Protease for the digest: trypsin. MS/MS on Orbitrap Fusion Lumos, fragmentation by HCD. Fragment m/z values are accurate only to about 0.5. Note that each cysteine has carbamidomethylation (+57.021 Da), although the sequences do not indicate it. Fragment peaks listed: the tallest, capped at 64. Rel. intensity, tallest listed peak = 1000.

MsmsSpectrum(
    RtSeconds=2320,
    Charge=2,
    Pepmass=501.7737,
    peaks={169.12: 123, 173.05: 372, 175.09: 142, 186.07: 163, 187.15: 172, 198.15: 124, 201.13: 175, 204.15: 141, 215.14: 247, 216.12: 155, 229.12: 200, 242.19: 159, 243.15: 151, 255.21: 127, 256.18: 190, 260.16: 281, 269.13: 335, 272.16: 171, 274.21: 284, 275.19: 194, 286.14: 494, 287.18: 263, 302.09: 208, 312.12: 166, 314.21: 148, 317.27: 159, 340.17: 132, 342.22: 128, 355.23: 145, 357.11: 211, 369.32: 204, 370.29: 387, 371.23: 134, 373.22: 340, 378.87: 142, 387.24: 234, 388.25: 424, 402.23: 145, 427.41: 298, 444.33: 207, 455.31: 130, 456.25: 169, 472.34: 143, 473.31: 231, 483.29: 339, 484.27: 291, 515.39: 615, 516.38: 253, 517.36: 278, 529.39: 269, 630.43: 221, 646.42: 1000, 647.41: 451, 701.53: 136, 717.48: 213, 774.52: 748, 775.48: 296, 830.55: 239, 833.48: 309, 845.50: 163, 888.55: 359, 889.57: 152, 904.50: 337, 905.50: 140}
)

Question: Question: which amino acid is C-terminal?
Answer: K = lysine.

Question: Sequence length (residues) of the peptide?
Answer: 10 residues.

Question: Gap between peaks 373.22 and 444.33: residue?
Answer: The gap is 71.11, which matches alanine (A), residue mass 71.04.

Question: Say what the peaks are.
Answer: 260.16 is y2 +LK | 373.22 is y3 +L | 444.33 is y4 +A | 515.39 is y5 +A | 646.42 is y6 +M | 717.48 is y7 +A | 774.52 is y8 +G | 888.55 is y9 +N | 229.12 is b2 +[Carbamyl]-AN | 286.14 is b3 +G | 357.11 is b4 +A | 630.43 is b7 +MAA | 242.19 is y2-H2O | 269.13 is b3-NH3 | 340.17 is b4-NH3 | 201.13 is a2 | 516.38 is y5 M+1 | 647.41 is y6 M+1 | 775.48 is y8 M+1 | 889.57 is y9 M+1

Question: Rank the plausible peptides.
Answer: [Carbamyl]-ANGAMAALLK
Confidence: 85%

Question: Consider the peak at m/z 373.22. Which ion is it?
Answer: m/z 373.22 is identified as y3, representing the last 3 residues (LLK), charge 1+.

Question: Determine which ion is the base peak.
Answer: m/z: 646.42 | Ion: y6 | Description: the last 6 residues (MAALLK), charge 1+